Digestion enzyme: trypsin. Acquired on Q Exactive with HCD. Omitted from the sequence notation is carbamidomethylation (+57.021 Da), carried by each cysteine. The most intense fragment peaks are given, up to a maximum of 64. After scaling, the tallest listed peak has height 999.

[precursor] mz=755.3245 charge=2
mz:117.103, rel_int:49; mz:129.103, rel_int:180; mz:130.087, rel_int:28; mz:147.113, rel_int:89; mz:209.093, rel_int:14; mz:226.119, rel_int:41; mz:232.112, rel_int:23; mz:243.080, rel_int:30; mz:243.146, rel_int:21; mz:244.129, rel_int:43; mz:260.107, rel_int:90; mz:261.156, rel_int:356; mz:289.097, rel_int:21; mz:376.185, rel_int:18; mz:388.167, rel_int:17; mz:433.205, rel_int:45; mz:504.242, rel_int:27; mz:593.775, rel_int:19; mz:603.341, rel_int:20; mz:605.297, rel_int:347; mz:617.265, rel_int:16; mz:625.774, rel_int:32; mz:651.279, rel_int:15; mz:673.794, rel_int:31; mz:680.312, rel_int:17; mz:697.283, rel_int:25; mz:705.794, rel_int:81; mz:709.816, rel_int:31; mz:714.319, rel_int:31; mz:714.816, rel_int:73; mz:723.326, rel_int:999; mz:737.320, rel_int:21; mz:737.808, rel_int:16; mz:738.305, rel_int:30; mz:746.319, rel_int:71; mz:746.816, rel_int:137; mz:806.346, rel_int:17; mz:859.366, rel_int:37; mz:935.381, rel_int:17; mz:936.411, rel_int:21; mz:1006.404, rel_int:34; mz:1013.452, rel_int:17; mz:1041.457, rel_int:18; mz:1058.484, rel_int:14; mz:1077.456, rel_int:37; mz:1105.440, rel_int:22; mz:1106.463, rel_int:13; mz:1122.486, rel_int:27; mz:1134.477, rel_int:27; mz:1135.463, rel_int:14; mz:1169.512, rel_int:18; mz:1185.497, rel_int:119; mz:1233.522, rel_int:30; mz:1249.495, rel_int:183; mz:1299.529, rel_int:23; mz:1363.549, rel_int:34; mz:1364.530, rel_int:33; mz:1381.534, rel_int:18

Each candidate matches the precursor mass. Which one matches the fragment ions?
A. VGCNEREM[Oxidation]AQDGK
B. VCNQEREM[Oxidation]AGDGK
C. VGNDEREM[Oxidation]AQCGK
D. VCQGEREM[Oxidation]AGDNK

D. Tally of matched b and y ions: 3 for A, 7 for B, 3 for C and 18 for D.

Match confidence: confident, 99%
Matched peaks:
ion	m/z
y1-H2O	129.103
y1-NH3	130.087
y1	147.113
a2	232.112
y2-H2O	243.146
y2-NH3	244.129
b2	260.107
y2	261.156
internal CQ	289.097
y3	376.185
b3	388.167
y4	433.205
y5	504.242
y11-CH4SO^2	593.775
y11-NH3^2	617.265
y11^2	625.774
y6	651.279
y12-CH4SO^2	673.794
y12-NH3^2	697.283
y12^2	705.794
parent-CH4SO^2	723.326
parent-H2O^2	746.319
parent-NH3^2	746.816
b7	859.366
y8	936.411
b8	1006.404
b9-CH4SO	1013.452
y10-CH4SO	1058.484
b9	1077.456
y10-NH3	1105.440
y10	1122.486
b10	1134.477
b11-CH4SO	1185.497
y11-NH3	1233.522
b11	1249.495
b12	1363.549